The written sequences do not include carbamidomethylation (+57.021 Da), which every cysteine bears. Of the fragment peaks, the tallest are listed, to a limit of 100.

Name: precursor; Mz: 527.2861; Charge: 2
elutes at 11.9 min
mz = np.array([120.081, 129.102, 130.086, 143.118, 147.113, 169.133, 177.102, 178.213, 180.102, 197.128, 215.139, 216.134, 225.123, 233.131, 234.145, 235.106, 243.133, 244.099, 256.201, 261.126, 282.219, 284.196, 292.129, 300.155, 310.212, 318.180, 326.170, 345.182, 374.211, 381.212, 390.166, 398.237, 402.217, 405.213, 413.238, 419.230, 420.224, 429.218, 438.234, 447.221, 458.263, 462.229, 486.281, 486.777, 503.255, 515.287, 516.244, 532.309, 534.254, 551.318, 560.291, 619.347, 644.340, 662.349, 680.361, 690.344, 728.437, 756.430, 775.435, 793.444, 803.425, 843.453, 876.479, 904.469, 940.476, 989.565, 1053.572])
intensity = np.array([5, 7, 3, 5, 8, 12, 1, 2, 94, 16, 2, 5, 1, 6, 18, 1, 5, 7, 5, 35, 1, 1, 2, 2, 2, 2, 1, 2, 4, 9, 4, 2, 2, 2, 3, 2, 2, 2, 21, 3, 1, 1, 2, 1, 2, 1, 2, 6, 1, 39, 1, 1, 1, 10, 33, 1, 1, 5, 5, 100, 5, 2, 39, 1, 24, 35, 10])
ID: LM[Oxidation]LELGFSK, 99%
PTMs: oxidation on M2
Theoretical neutral mass: 1052.5576 Da
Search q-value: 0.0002
Precursor neutral mass: 1052.558 Da
Order taken from the database: none
Peak annotations: 120.081 immonium F; 129.102 y1-H2O; 130.086 y1-NH3; 147.113 y1; 197.128 b2-CH4SO; 215.139 internal LE-CO; 216.134 y2-H2O; 225.123 internal LE-H2O; 233.131 a2; 234.145 y2; 235.106 internal FS; 243.133 internal LE; 261.126 b2; 292.129 internal GFS; 300.155 internal ELG; 310.212 b3-CH4SO; 318.180 internal LGF; 374.211 b3; 381.212 y3; 390.166 internal M[Oxidation]LE; 405.213 internal LGFS; 413.238 internal LELG; 420.224 y4-H2O; 438.234 y4; 447.221 internal ELGF; 462.229 y8-NH3++; 503.255 b4; 551.318 y5; 662.349 y6-H2O; 680.361 y6; 756.430 b7-CH4SO; 775.435 y7-H2O; 793.444 y7; 876.479 y8-CH4SO; 940.476 y8

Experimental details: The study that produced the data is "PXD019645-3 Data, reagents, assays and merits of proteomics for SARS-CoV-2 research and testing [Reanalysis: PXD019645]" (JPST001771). Sample details: material: cells. Enzyme used for proteolysis: trypsin. MS/MS acquired on Orbitrap Fusion Lumos.